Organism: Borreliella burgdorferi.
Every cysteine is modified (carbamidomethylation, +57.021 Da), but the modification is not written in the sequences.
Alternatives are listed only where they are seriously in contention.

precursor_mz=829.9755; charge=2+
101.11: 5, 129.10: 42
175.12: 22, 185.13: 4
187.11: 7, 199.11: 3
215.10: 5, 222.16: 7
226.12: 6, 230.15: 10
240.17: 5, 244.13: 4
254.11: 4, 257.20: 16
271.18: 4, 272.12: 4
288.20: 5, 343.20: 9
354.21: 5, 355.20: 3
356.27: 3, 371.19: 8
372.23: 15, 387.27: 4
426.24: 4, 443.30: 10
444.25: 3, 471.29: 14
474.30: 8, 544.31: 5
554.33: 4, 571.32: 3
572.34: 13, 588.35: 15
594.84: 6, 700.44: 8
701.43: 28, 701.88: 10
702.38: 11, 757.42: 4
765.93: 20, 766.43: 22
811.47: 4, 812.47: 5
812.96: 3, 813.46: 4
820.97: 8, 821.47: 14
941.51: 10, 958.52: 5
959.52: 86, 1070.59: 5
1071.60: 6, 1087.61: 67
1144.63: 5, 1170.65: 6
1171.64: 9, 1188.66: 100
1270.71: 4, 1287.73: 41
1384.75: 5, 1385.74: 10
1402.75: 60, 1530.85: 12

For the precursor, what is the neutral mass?
Applying (m/z − 1.00728) × 2 yields 1657.936 Da.

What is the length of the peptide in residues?
Residue count: 13.

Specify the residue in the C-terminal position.
Arginine, R.

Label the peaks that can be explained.
175.12 = y1+ | 288.20 = y2+ | 372.23 = y6++ | 959.52 = y8+ | 1087.61 = y9+ | 544.31 = y9++ | 271.18 = y2-NH3+ | 812.47 = y7-H2O+ | 941.51 = y8-H2O+ | 1070.59 = y9-NH3+ | 101.11 = Imm-K | 813.46 = y7-H2O+ 13C | 1071.60 = y9-NH3+ 13C

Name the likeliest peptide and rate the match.
[Acetyl]-LIM[Oxidation]RKESDLNLIR - probable

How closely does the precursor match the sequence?
Since the calculated m/z is 829.9665, the error works out to +10.8 ppm.